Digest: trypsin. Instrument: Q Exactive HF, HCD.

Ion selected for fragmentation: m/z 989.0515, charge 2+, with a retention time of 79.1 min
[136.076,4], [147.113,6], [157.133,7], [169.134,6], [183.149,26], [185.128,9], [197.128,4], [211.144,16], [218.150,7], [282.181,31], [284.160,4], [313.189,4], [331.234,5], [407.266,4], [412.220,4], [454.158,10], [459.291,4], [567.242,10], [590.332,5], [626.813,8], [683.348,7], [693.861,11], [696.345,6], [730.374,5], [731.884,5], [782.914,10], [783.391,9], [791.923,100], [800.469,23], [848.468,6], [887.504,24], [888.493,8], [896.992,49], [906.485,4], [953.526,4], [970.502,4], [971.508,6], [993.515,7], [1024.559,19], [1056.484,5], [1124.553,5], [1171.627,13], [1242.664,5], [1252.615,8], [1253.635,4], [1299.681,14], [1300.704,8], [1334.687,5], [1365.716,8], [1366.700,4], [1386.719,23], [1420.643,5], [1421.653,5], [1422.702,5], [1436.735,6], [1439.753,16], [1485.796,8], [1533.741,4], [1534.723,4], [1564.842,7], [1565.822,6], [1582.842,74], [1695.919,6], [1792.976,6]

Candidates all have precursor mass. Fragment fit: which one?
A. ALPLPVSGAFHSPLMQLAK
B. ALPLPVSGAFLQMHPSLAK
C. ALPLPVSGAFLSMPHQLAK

A, ALPLPVSGAFHSPLMQLAK. The b and y ions that match come to 23 for A, 20 for B and 20 for C.

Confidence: high
Ions assigned: 147.113: y1, 157.133: a2, 169.134: int. PV-CO, 183.149: int. LP-CO, 185.128: b2, 197.128: int. PV, 211.144: int. LP, 218.150: y2, 282.181: b3, 284.160: int. PVS, 313.189: int. QLA, 331.234: y3, 407.266: int. PLPV, 412.220: int. PVSGA, 459.291: y4, 590.332: y5, 693.861: y13^2, 782.914: y15-H2O^2, 791.923: y15^2, 800.469: y7, 848.468: y16^2, 887.504: y8, 896.992: y17^2, 953.526: y18^2, 1024.559: y9, 1171.627: y10, 1242.664: y11, 1299.681: y12, 1386.719: y13, 1485.796: y14, 1564.842: y15-H2O, 1565.822: y15-NH3, 1582.842: y15, 1695.919: y16, 1792.976: y17